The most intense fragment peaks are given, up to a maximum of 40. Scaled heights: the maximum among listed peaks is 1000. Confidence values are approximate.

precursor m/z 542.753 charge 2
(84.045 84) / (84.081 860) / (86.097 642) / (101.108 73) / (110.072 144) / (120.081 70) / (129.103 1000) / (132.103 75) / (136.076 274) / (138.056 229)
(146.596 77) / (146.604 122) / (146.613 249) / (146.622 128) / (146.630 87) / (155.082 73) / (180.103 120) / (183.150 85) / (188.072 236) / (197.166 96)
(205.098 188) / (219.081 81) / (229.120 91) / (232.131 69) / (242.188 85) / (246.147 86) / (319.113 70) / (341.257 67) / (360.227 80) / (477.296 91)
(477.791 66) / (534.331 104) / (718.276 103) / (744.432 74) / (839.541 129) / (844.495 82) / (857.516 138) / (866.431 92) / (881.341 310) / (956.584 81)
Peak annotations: 232.131 = y2 +NV | 360.227 = y3 +K | 866.431 = y7 | 219.081 = b2 +AM(ox) | 155.082 = b2-CH4SO | 84.081 = K-NH3 immonium | 86.097 = L/I immonium | 101.108 = K immonium | 136.076 = Y immonium
Plausible peptides: {"AM(ox)DDYLKNV": "strong"}
Mods: oxidation on M2
Bonds covered: 3 of 8
Protein: Leucine-rich repeat serine/threonine-protein kinase 2 (LRRK2, Q5S007)
Position in protein: 703-711
Protein's organism: Homo sapiens
Measured neutral mass: 1083.491 Da

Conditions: The biological material was derived from Homo sapiens. Data were acquired on peptides that had not been treated with a protease. Instrument used: Orbitrap Fusion. Fragmentation used: HCD.